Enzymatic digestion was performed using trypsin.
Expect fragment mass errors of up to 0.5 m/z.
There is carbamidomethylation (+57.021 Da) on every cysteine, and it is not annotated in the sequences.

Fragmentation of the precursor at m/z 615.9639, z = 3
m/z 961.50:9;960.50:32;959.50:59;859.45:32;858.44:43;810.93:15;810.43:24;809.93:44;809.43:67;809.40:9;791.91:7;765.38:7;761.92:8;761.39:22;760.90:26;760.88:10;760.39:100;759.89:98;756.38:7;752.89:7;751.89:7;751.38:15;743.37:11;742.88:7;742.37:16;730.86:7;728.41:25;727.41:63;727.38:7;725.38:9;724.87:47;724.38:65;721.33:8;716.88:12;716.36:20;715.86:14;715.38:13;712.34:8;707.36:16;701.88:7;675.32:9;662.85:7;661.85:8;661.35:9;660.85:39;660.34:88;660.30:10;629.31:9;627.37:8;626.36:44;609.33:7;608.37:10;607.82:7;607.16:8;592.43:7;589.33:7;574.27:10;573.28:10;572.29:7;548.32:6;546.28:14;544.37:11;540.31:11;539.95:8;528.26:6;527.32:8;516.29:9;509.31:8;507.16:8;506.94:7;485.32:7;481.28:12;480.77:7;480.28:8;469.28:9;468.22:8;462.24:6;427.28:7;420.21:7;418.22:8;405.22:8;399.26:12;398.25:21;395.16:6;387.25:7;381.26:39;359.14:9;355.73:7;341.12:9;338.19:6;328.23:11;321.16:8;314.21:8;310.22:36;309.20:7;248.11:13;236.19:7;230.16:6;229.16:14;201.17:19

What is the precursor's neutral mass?
1844.870 Da, calculated as (m/z − 1.00728) × 3.

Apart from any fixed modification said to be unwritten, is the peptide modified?
Modifications to report: none.

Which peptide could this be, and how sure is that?
EVVAQSCITMTDLNHK
Confidence: 99%
Competing matches: none

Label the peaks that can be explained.
201.17 → a2
229.16 → b2
310.22 → b3-H2O
328.23 → b3
381.26 → b4-H2O or y3-NH3
398.25 → y3
480.28 → y8++
509.31 → b5-H2O
527.32 → b5
540.31 → y14+++
626.36 → y5
627.37 → y5 isotope
660.34 → y11++
724.38 → y12++
727.41 → y6
728.41 → y6 isotope
756.38 → b7-H2O
759.89 → y13++
809.43 → y14++
858.44 → y7
959.50 → y8
960.50 → y8 isotope